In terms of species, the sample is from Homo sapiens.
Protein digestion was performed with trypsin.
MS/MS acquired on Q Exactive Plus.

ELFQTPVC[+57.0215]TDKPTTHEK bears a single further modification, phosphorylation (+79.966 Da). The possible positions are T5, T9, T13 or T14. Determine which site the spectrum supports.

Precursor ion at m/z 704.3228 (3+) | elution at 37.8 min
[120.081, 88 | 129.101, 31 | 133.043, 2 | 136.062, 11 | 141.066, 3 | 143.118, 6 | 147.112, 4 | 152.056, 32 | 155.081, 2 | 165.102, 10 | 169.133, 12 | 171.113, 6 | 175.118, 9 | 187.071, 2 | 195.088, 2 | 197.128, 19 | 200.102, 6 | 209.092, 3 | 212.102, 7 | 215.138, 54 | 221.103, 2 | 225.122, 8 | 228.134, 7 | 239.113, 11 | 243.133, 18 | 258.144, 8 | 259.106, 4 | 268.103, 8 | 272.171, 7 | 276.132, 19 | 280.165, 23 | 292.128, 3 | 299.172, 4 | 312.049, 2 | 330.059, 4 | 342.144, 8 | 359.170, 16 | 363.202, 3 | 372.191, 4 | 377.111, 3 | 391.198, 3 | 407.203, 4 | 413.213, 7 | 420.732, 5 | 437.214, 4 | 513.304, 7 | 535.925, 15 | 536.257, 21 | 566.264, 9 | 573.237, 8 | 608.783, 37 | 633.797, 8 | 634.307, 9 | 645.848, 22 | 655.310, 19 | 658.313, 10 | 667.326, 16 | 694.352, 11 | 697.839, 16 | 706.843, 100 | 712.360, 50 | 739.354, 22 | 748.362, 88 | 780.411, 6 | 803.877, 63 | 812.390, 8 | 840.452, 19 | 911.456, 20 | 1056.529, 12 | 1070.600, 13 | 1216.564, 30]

Position of the modification: T5. Written out: ELFQT[+79.9663]PVC[+57.0215]TDKPTTHEK. Fits T5, not T9: y10^2 at 608.783, y12^2 at 706.843 and y10 at 1216.564. Modification at T5 explains y10^2 at 608.783, y12^2 at 706.843 and y6 at 712.360; modification at T13 does not. Take y10^2 at 608.783, y12^2 at 706.843 and y6 at 712.360: this evidence fits T5 and not T14.

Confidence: confident, 99%
Assignments: 706.843 [y12^2], 120.081 [imm. F], 748.362 [y13-98^2], 215.138 [a2], 712.360 [y6], 608.783 [y10^2], 129.101 [y1-18], 1216.564 [y10], 276.132 [FQ internal], 197.128 [PV internal], 840.452 [y7], 243.133 [b2], 697.839 [y12-18^2], 1056.529 [y9], 169.133 [PV-28 internal], 239.113 [TH internal], 694.352 [y6-18], 658.313 [y11^2], 258.144 [y2-18], 812.390 [y14-98^2], 225.122 [b2-18], 413.213 [y3], 420.732 [y7^2], 372.191 [b3-18], 147.112 [y1], 437.214 [PTTH internal], 377.111 [C[+57.0215]TD internal], 221.103 [TH-18 internal], 133.043 [imm. C(cam)]